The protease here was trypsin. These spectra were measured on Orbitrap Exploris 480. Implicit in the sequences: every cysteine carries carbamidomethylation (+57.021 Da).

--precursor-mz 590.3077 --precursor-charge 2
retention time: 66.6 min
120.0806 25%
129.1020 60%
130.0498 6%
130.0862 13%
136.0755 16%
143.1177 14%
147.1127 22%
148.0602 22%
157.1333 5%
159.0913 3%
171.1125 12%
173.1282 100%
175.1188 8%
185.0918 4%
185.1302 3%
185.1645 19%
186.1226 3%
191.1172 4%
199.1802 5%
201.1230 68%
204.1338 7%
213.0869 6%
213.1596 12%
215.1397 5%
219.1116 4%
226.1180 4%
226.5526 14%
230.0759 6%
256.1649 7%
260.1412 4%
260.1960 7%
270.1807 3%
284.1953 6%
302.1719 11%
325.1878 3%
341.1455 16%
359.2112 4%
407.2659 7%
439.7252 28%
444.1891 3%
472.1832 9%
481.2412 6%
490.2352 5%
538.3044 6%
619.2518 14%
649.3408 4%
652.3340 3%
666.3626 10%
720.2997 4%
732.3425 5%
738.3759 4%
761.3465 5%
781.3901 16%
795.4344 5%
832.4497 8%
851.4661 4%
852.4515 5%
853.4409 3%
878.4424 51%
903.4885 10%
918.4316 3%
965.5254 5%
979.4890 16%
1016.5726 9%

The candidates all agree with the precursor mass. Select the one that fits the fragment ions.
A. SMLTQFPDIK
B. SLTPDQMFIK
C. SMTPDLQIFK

SLTPDQMFIK, candidate B. Looking at matched b and y ions, we get 2 for A, 11 for B and 2 for C.

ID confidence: almost certain
Matched peaks:
  120.0806 F immonium
  129.1020 y(1)-H2O
  130.0862 y(1)-NH3
  147.1127 y(1)
  173.1282 a(2)
  185.0918 int. PD-CO
  201.1230 b(2)
  213.0869 int. PD
  215.1397 int. LT
  260.1960 y(2)
  302.1719 b(3)
  341.1455 int. PDQ
  407.2659 y(3)
  439.7252 y(7) 2+
  472.1832 int. PDQM
  481.2412 y(8)-H2O 2+
  538.3044 y(4)
  619.2518 int. PDQMF
  649.3408 y(5)-NH3
  666.3626 y(5)
  732.3425 int. PDQMFI
  781.3901 y(6)
  878.4424 y(7)
  979.4890 y(8)
Likely interfering peptide: MKVLGLILAGGKSDALGK (3+, m/z 591.02): y(2) 204.1338, b(2) 260.1412, b(3) 359.2112, y(9) 832.4497, y(10) 903.4885, y(11) 1016.5726